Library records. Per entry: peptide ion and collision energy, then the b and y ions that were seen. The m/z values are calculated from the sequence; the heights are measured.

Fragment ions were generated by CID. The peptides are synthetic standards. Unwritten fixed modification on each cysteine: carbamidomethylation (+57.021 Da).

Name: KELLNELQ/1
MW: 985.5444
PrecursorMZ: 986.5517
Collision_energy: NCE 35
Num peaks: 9
371.229 30 b3
484.313 90 b4
503.246 20 y4
598.356 50 b5
616.330 40 y5
727.398 280 b6
729.414 50 y6
840.483 999 b7
858.457 70 y7

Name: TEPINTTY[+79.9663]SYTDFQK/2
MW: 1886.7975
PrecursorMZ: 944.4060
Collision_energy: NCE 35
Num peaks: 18
422.240 30 y3
441.234 10 b4
537.267 20 y4
555.277 10 b5
638.314 30 y5
656.325 10 b6
724.292 10 y11(2+)
801.378 20 y6
829.361 999 y13(2+)
888.410 60 y7
893.882 10 y14(2+)
1000.402 20 b8
1131.439 50 y8
1232.487 50 y9
1333.535 60 y10
1447.578 60 y11
1466.572 10 b12
1657.715 10 y13

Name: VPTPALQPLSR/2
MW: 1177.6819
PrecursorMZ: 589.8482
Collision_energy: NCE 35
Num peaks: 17
197.128 50 b2
262.151 10 y2
298.176 180 b3
441.264 729 y8(2+)
466.266 20 b5
472.288 290 y4
491.788 400 y9(2+)
540.314 320 y10(2+)
579.350 40 b6
600.346 160 y5
707.409 80 b7
713.430 230 y6
784.468 90 y7
881.520 999 y8
917.545 10 b9
982.568 270 y9
1079.621 20 y10

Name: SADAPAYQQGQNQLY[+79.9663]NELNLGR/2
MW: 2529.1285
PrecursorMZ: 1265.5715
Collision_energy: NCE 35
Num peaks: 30
442.193 20 b5
459.267 110 y4
513.230 10 b6
572.352 120 y5
676.294 50 b7
701.394 80 y6
804.352 50 b8
815.437 250 y7
927.928 10 y15(2+)
932.411 80 b9
989.432 20 b10
1009.460 60 y16(2+)
1044.979 70 y17(2+)
1058.467 300 y8
1093.505 999 y18(2+)
1117.491 70 b11
1129.024 340 y19(2+)
1171.551 190 y9
1186.537 50 y20(2+)
1222.056 10 y21(2+)
1231.534 50 b12
1299.609 10 y10
1359.592 60 b13
1413.652 240 y11
1472.676 80 b14
1598.732 320 y13
1715.706 60 b15
1829.749 20 b16
1854.849 10 y15
1958.792 20 b17

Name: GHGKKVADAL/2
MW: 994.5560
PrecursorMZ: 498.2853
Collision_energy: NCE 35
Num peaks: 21
195.088 448 b2
203.139 102 y2
252.109 77 b3
254.653 13 b5(2+)
308.687 26 y6(2+)
318.166 51 y3
339.706 77 b7(2+)
380.204 474 b4
389.203 51 y4
397.219 717 b8(2+)
401.245 141 y8(2+)
432.738 960 b9(2+)
469.775 295 y9(2+)
508.299 13 b5
607.367 154 b6
616.366 307 y6
678.405 205 b7
744.461 154 y7
793.432 102 b8
801.483 999 y8
864.469 38 b9